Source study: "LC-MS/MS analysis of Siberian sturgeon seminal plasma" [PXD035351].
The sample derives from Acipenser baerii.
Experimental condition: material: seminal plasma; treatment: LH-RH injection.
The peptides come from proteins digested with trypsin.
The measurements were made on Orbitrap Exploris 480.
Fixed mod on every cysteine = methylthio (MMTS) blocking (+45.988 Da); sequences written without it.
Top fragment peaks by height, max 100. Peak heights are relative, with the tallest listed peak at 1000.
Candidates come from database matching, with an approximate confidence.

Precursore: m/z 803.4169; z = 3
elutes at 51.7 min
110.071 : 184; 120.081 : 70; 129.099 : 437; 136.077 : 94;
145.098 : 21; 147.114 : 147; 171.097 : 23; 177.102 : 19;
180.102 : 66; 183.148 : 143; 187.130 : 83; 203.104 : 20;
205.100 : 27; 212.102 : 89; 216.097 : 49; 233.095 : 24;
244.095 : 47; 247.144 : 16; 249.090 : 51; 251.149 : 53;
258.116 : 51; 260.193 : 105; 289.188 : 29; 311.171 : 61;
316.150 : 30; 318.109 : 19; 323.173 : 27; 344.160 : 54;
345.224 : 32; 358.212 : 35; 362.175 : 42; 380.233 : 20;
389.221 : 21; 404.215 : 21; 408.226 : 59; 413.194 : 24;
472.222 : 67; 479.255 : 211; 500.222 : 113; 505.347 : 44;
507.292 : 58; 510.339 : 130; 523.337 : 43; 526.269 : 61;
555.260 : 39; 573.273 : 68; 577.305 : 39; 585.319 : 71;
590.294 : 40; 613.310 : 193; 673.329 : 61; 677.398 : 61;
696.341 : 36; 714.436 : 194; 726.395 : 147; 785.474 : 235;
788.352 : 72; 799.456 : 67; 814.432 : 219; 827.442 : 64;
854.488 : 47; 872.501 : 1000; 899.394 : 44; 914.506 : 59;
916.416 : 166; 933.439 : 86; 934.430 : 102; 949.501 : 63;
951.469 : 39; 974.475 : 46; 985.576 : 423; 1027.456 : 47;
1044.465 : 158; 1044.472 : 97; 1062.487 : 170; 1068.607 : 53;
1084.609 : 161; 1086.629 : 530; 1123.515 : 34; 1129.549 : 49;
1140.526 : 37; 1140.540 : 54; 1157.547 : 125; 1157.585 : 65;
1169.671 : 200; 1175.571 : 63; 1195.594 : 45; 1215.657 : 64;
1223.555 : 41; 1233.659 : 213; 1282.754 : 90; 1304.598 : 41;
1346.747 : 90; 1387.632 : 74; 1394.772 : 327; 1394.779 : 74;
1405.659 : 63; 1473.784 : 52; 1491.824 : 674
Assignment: QKTTMTNEQLM[Oxidation]TISAGFHLLK
Estimated confidence: confident, 99%
Could also be: nothing close
Modifications: oxidation on M11; Chemical formula: C104H174N28O33S2; Theoretical neutral mass: 2407.2240 Da; Precursor error: +2.0 ppm; Intensity explained: 51%; Cleavages seen: 13 of 20; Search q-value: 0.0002; Precursor neutral mass: 2407.229 Da
Peak identities: [(147.114, "y1"), (260.193, "y2"), (510.339, "y4"), (714.436, "y6"), (785.474, "y7"), (872.501, "y8"), (985.576, "y9"), (1086.629, "y10"), (1233.659, "y11"), (1346.747, "y12"), (358.212, "b3"), (590.294, "b5"), (934.430, "b8"), (1062.487, "b9"), (1175.571, "b10"), (854.488, "y8-18"), (1068.607, "y10-18"), (1169.671, "y11-64"), (1215.657, "y11-18"), (1282.754, "y12-64"), (120.081, "b2-18^2"), (171.097, "b3-17^2"), (573.273, "b5-17"), (673.329, "b6-18"), (788.352, "b7-17"), (916.416, "b8-18"), (1044.472, "b9-18"), (1157.547, "b10-18"), (1304.598, "b11-18"), (1405.659, "b12-18"), (203.104, "int(TT)"), (205.100, "int(TM-28)"), (216.097, "int(TN)"), (233.095, "int(TM)"), (244.095, "int(NE)"), (249.090, "int(M[Oxidation]T)"), (251.149, "int(HL)"), (344.160, "int(LM[Oxidation]T-18)"), (362.175, "int(LM[Oxidation]T)"), (413.194, "int(AGFH)"), (110.071, "imm. H")]